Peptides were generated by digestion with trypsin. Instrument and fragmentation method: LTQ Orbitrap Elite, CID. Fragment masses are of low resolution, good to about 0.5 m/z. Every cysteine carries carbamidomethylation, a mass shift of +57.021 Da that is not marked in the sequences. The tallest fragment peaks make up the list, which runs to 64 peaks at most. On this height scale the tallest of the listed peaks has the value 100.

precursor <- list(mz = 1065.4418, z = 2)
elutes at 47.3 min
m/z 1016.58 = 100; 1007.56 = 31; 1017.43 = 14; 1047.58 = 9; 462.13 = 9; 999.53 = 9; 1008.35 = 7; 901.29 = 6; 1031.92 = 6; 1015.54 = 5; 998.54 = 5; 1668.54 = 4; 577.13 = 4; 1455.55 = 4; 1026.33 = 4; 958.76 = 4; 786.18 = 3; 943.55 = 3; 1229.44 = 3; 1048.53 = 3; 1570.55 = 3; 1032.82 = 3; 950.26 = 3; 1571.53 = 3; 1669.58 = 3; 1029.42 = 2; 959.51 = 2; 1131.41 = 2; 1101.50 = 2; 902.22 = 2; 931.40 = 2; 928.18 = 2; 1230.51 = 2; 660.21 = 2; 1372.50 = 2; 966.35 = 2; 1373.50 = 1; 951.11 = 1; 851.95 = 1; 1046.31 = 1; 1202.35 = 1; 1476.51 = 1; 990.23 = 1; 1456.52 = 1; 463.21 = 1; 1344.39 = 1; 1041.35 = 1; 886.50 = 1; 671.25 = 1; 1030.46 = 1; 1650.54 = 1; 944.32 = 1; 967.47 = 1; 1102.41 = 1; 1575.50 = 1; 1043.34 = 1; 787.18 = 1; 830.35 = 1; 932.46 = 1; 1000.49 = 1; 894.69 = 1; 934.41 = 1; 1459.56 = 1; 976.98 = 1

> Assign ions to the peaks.
462.13  y4
577.13  y5
1029.42  y9
1229.44  y11
1007.56  y18^2+
786.18  b7
901.29  b8
1101.50  b10
1372.50  b13
1668.54  b15
660.21  y6-H3PO4
830.35  y8-H3PO4
931.40  y9-H3PO4
1131.41  y11-H3PO4
1476.51  y14-H3PO4
958.76  y18-H3PO4^2+
1455.55  b14-H3PO4
1570.55  b15-H3PO4
943.55  b18-H3PO4^2+
1016.58  prec-H3PO4^2+
463.21  y4 isotope
787.18  b7 isotope
902.22  b8 isotope
932.46  y9-H3PO4 isotope
1030.46  y9 isotope
1102.41  b10 isotope
1230.51  y11 isotope
1373.50  b13 isotope
1456.52  b14-H3PO4 isotope
1571.53  b15-H3PO4 isotope
1669.58  b15 isotope

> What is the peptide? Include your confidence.
DQALKDDDAETGLT(+79.97)DGEEK
Posterior probability: 0.95

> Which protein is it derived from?
Synaptotagmin-1 (Syt1, P46096), residues 115 to 133.

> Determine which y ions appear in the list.
y4, y5, y9, y11 and y18.

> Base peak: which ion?
At m/z 1016.58: prec-H3PO4^2+, corresponding to the whole peptide after loss of phosphoric acid.